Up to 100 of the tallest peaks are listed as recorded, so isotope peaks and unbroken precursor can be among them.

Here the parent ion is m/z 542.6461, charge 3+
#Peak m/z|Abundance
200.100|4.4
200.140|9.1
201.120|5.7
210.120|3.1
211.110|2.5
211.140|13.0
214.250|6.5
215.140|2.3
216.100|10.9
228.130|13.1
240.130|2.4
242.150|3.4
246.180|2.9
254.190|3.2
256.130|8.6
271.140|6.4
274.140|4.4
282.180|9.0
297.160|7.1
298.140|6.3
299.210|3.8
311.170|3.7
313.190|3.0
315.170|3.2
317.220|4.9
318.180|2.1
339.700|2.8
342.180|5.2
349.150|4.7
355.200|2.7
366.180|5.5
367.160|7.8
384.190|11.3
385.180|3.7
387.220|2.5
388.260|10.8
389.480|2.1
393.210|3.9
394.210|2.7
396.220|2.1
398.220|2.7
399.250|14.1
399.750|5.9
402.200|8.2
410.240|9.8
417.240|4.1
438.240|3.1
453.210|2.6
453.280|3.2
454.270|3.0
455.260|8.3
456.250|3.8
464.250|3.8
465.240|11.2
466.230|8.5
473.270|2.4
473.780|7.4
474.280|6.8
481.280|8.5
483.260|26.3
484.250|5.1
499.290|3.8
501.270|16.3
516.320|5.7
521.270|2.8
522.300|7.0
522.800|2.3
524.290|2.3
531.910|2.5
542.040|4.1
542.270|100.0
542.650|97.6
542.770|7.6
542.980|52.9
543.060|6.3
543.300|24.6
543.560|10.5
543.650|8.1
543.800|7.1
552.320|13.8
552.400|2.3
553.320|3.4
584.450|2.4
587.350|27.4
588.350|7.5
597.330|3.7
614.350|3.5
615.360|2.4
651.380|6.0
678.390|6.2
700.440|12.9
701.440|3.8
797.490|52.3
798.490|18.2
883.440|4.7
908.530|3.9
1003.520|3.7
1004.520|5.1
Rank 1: QVSSVLSQPLAQAAVK
Estimated probability: 99%
Calculated monoisotopic mass: 1624.9148 Da
Precursor error: +1.0 ppm
Explained intensity: 58%
Bond coverage: 12 of 15
Protein: Dolichyl-diphosphooligosaccharide--protein glycosyltransferase subunit 2 (Rpn2, P25235)
Protein's organism: Rattus norvegicus
Precursor neutral mass: 1624.916 Da
Specificity: one end was not made by the enzyme
Stretches of unproven order: Q1-V2, S7-Q8, V15-K16
Fragment matches: y2 246.180, y3 317.220, y4 388.260, y5 516.320, y6 587.350, y7 700.440, y8 797.490, y8 2+ 399.250, b2 228.130, b3 315.170, b4 402.200, b5 501.270, b6 614.350, y3-H2O 299.210, y5-NH3 499.290, y9-NH3 908.530, b2-H2O 210.120, b2-NH3 211.110, b3-H2O 297.160, b3-NH3 298.140, b4-H2O 384.190, b4-NH3 385.180, b5-H2O 483.260, b5-NH3 484.250, b6-NH3 597.330, a2 200.140, precursor 3+ 542.650, SQ internal 216.100, AAV internal 242.150, VSS-H2O internal 256.130, AQA internal 271.140, VSS internal 274.140, LAQ internal 313.190, AQAA internal 342.180, QPLA internal 410.240, PLAQA internal 481.280, PLAQAA internal 552.320, y8 2+ 13C 399.750, precursor 3+ 13C 542.980, PLAQAA internal 13C 553.320, y6 13C 588.350, y7 13C 701.440, y8 13C 798.490

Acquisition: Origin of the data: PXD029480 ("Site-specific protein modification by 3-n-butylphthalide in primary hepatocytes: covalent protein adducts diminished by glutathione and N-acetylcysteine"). The sample comes from Rattus norvegicus. The study compares the hepatotoxicity of 3-n-butylphthalide and its major metabolites in primary human and rat hepatocytes, and maps covalent protein adducts formed by the reactive metabolite 3-OH-NBP. It also tests whether glutathione or N-acetylcysteine reduces these adducts. The single deposited run appears to be a control sample from rat hepatocytes. The proteins underwent trypsin digestion. The experiment used Q Exactive HF-X as its mass spectrometer.